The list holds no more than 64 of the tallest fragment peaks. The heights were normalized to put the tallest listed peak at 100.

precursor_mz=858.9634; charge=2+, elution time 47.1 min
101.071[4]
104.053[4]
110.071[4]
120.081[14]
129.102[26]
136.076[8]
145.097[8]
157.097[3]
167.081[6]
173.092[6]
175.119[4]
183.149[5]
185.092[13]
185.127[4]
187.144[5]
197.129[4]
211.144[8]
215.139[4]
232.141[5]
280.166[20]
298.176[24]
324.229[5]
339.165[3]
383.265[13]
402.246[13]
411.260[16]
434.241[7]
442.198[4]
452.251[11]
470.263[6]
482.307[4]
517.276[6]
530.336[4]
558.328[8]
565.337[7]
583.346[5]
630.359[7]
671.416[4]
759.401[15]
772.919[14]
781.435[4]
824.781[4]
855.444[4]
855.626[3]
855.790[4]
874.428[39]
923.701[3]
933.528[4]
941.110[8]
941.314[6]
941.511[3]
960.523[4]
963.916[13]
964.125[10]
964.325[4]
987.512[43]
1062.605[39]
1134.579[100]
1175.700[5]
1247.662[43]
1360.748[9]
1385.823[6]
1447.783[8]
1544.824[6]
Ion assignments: 175.119 -> y1 +R | 232.141 -> y2 +G | 402.246 -> y4 +AV | 517.276 -> y5 +D | 630.359 -> y6 +I | 759.401 -> y7 +E | 874.428 -> y8 +D | 987.512 -> y9 +I | 1134.579 -> y10 +F | 1247.662 -> y11 +I | 1360.748 -> y12 +L | 1447.783 -> y13 +S | 1544.824 -> y14 +P | 772.919 -> y14++ | 173.092 -> b2 +TA | 470.263 -> b5 +PSL | 583.346 -> b6 +I | 339.165 -> b4-H2O | 452.251 -> b5-H2O | 565.337 -> b6-H2O | 145.097 -> a2 | 129.102 -> internal VG-CO | 157.097 -> internal VG | 167.081 -> internal PS-H2O | 185.092 -> internal PS | 280.166 -> internal PSL-H2O | 298.176 -> internal PSL | 411.260 -> internal PSLI | 558.328 -> internal PSLIF | 671.416 -> internal PSLIFI | 120.081 -> F immonium
Top hit: TAPSLIFIDEIDAVGR, 99%
Molecular formula: C77H125N19O25 | Precursor error: +1.7 ppm | Cleavages seen: 13 of 15 | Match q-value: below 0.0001 | Protein: ATP-dependent zinc metalloprotease FtsH (ftsH, B2UMY1)
Probable second peptide in the scan: LAFPILPALANNPPLR, 2+, precursor 859.02. Ions: 185.127 -> b2 | 482.307 -> y4 | 781.435 -> y7 | 1062.605 -> y10 | 1385.823 -> y13

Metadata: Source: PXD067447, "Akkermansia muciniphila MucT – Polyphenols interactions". This sample is of Akkermansia muciniphila ATCC BAA-835 origin. Experimental condition: strain: MucT (ATCC BAA-835); material: cells; medium: basal medium; treatment: vehicle control; time: 21 h. The proteins had been digested by trypsin. The instrument in this experiment was Orbitrap Exploris 480; ions were fragmented by HCD.